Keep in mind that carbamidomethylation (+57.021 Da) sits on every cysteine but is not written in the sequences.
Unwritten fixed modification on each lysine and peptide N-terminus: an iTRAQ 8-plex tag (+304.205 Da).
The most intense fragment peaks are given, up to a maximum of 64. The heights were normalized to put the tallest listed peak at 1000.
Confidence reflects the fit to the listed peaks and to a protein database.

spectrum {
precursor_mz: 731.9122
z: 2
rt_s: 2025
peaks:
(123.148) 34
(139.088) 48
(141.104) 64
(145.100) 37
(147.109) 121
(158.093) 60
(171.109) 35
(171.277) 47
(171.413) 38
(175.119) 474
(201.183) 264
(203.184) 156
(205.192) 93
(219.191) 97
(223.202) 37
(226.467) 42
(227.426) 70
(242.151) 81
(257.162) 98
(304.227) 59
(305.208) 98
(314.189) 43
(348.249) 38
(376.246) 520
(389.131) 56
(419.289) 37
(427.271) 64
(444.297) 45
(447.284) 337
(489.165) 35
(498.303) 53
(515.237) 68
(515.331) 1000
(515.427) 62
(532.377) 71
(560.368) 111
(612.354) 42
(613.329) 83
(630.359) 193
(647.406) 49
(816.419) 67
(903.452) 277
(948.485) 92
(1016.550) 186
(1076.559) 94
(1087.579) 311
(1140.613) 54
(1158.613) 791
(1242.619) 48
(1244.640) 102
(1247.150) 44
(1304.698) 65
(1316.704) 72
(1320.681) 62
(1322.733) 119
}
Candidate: AAISGEN[Deamidated]AGLVR, probability 0.99
Modifications: deamidation on N7; Formula: C55[13C]7H107N18[15N]O21; Theoretical neutral mass: 1461.8094 Da; Share of listed intensity explained: 60%; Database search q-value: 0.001; Order taken from the database: G5-E6, L10-V11
Ion assignments:
* 515.33 = y5
* 376.25 = b1
* 175.12 = y1
* 447.28 = b2
* 1087.58 = y11
* 903.45 = y9
* 630.36 = y6
* 1016.55 = y10
* 560.37 = b3
* 257.16 = y2-NH3
* 1076.56 = b9
* 948.49 = b7
* 613.33 = y6-NH3
* 242.15 = AGL internal
* 532.38 = a3
* 816.42 = y8
* 427.27 = y4-NH3
* 158.09 = y1-NH3
* 389.13 = SGEN[Deamidated] internal
* 498.30 = y5-NH3
* 647.41 = b4
* 444.30 = y4
* 348.25 = a1
* 419.29 = a2

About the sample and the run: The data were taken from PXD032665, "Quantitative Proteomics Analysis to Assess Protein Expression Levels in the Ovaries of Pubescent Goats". Taxonomy: Capra hircus. The digest was prepared with trypsin. The measurements were made on Q Exactive HF.